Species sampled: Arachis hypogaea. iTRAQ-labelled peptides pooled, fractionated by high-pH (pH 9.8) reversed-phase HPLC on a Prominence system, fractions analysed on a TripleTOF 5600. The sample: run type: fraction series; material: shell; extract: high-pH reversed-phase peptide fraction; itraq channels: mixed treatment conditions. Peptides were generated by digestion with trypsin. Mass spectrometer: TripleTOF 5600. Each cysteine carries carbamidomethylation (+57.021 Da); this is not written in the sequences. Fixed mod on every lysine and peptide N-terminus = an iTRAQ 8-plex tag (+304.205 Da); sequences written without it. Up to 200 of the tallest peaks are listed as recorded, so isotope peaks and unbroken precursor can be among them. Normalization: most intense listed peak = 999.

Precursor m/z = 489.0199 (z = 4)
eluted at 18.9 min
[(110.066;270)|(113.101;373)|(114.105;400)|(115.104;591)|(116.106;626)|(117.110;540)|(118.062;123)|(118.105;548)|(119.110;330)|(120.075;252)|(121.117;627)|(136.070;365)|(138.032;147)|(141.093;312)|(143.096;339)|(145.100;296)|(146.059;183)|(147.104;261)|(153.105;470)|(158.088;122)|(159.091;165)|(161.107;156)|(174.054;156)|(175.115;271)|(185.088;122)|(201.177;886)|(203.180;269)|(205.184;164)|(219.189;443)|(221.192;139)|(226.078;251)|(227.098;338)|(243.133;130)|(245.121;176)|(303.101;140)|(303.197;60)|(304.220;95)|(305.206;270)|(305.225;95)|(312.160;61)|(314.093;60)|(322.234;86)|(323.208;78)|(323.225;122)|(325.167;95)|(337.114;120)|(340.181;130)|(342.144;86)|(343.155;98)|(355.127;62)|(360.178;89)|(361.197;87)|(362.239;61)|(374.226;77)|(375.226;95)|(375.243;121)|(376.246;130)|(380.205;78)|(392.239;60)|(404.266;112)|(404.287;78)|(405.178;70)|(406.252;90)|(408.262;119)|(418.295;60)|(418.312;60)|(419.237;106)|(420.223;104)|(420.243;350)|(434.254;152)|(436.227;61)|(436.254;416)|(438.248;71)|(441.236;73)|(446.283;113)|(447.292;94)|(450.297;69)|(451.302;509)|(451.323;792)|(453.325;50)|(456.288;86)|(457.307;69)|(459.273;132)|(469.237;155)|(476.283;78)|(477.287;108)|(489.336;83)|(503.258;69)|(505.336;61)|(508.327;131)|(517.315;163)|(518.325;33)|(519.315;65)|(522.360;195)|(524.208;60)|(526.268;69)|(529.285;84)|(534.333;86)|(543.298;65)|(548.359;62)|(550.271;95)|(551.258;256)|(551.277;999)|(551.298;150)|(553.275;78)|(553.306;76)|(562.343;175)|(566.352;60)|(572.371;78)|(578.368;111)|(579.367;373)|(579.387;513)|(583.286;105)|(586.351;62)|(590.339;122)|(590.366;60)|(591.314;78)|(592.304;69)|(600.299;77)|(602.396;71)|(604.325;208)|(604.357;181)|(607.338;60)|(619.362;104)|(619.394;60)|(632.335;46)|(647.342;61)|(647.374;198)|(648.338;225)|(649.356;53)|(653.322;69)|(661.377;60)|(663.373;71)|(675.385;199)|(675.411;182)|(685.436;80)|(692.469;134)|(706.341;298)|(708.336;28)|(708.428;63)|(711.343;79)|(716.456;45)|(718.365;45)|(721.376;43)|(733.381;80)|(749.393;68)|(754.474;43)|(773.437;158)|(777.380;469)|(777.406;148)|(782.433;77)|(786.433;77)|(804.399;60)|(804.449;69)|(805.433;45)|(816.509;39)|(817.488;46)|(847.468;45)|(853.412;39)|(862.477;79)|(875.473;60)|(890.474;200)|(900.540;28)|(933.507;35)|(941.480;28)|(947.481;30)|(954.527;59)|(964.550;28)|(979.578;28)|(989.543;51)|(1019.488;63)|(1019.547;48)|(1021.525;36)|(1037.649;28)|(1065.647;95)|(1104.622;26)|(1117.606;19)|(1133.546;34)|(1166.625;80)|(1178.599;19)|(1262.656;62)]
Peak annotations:
reporter ion 113.101
reporter ion 114.105
reporter ion 115.104
reporter ion 116.106
reporter ion 117.110
reporter ion 118.105
reporter ion 119.110
reporter ion 121.117
a1+ 408.262
b1+ 436.254
y1+ 451.323
y6-NH3++ 459.273
y2-NH3+ 505.336
y2+ 522.360
b2+ 551.277
y3-NH3+ 562.343
y3+ 579.367
b3+ 648.338
y4+ 692.469
b4+ 777.380
a5+ 862.477
b5+ 890.474
b7+ 1133.546
Plausible peptides:
1. MDPELENQIGAK (99%)
Modified residues: only the fixed ones | Error: +0.3 ppm | Intensity explained: 31% | Cleavages seen: 10 of 11 | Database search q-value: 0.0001 | Source protein: Formate dehydrogenase, mitochondrial (Ahy_A05g022553, A0A444Z225) | Organism: Arachis hypogaea | Precursor neutral mass: 1952.050 Da | Stretches of unproven order: E6-N7